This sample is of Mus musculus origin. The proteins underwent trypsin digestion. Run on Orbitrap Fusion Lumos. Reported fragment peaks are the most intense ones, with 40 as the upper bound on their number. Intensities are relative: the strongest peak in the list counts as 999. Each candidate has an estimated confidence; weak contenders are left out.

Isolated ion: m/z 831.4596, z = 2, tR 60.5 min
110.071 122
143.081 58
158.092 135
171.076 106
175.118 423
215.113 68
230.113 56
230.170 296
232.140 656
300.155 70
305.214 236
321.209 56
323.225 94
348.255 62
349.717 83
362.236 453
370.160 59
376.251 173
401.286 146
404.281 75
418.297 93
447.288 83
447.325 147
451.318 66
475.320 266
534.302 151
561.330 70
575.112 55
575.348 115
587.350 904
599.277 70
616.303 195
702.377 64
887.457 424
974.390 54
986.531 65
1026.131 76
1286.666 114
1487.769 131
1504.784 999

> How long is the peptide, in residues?
13 residues in total.

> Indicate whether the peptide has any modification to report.
Yes. What should be reported: a TMTpro tag on the N-terminus.

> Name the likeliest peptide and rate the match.
[TMTpro]-AAQTGQVDGELIR
Posterior probability: 0.99

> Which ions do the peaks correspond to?
y1 175.118, y3 401.286, y5 587.350, y6 702.377, y9 986.531, y12 1286.666, b1 376.251, b2 447.288, b3 575.348, y1-NH3 158.092, a1 348.255, int(GEL) 300.155, cleaved tag 305.214